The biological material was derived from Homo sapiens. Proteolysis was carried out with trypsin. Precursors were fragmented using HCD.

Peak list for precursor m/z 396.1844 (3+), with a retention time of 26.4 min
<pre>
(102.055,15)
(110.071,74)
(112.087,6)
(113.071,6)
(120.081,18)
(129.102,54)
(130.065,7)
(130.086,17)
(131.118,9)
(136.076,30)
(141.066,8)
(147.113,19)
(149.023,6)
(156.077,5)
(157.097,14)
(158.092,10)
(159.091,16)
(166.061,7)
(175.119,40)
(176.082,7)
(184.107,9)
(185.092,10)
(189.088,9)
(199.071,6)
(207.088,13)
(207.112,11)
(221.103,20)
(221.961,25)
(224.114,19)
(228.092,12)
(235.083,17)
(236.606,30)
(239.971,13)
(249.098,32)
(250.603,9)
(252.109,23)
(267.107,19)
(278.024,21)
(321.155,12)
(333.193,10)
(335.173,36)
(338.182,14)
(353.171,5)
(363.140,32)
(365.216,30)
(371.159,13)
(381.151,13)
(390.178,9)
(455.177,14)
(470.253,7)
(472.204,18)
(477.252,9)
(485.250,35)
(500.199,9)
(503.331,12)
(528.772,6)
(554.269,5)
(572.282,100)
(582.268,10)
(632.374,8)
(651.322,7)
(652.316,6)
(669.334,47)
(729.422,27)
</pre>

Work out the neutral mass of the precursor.
Mass (neutral) 1185.531 Da, computed as (m/z − 1.00728) × 3.

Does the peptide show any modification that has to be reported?
Modifications to report: none.

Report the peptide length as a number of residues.
Residues: 9.

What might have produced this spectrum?
EHNHPSFYR (99%)

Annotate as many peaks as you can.
ion	m/z
y(1)	175.119
y(2)	338.182
y(3)	485.250
y(4)	572.282
y(5)	669.334
y(5)++	335.173
y(8)+++	353.171
b(2)	267.107
b(3)	381.151
y(1)-NH3	158.092
y(2)-NH3	321.155
y(4)-H2O	554.269
y(5)-H2O	651.322
b(2)-H2O	249.098
b(3)-H2O	363.140
b(4)-H2O	500.199
b(4)-H2O++	250.603
a(1)	102.055
p-H2O+++	390.178
int(PS-CO)	157.097
int(PS)	185.092
int(HN-CO)	224.114
int(HN)	252.109
immonium H	110.071
immonium R-NH3	112.087
immonium F	120.081
immonium Y	136.076